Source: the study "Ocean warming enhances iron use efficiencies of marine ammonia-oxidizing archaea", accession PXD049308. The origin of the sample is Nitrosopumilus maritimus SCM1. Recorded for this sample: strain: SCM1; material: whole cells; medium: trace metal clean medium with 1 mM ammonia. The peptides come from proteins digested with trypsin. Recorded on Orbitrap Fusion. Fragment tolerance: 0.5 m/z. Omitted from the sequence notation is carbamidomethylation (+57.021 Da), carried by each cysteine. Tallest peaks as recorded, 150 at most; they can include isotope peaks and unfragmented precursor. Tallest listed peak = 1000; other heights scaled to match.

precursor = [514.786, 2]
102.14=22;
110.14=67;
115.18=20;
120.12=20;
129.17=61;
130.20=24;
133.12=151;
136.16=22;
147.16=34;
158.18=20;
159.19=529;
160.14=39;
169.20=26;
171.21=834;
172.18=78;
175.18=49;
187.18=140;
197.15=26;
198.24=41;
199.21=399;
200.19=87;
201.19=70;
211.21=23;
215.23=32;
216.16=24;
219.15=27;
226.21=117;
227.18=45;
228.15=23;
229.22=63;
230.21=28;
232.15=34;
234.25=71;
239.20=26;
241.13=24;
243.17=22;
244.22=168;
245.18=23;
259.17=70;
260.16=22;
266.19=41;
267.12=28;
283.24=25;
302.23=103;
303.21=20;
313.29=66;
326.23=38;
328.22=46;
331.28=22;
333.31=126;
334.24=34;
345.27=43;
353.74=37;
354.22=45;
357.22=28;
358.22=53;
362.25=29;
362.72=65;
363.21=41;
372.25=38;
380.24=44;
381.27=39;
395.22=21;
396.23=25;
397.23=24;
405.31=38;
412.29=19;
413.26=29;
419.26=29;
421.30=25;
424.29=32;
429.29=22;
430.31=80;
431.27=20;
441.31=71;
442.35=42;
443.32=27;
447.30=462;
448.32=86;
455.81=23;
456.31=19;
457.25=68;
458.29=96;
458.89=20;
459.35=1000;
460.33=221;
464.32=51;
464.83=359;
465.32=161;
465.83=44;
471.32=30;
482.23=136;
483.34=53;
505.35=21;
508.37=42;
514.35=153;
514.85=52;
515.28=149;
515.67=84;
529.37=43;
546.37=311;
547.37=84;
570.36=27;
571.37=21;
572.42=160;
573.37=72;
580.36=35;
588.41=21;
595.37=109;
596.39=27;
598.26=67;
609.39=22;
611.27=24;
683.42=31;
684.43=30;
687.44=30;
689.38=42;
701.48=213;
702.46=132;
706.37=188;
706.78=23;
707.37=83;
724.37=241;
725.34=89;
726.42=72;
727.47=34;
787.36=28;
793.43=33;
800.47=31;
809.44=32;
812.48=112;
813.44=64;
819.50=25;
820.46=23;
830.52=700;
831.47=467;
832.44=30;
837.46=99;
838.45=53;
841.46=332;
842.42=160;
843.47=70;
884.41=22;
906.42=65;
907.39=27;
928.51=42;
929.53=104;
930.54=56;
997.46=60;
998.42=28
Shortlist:
1. VVEEIPQSK: firm, 99%
Modifications: none
Calculated mass: 1027.5550 Da
Explained intensity: 37%
Bond coverage: 8 of 8
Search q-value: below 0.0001
Taxon: Nitrosopumilus maritimus
Neutral mass: 1027.557 Da
Order not fixed by the main ion series: none
Peak identities: 147.16 -> y1; 234.25 -> y2; 362.25 -> y3; 459.35 -> y4; 572.42 -> y5; 701.48 -> y6; 830.52 -> y7; 929.53 -> y8; 465.32 -> y8 2+; 199.21 -> b2; 328.22 -> b3; 457.25 -> b4; 570.36 -> b5; 129.17 -> y1-H2O; 345.27 -> y3-NH3; 441.31 -> y4-H2O; 683.42 -> y6-H2O; 812.48 -> y7-H2O; 171.21 -> a2; 460.33 -> y4 13C; 573.37 -> y5 13C; 831.47 -> y7 13C; 930.54 -> y8 13C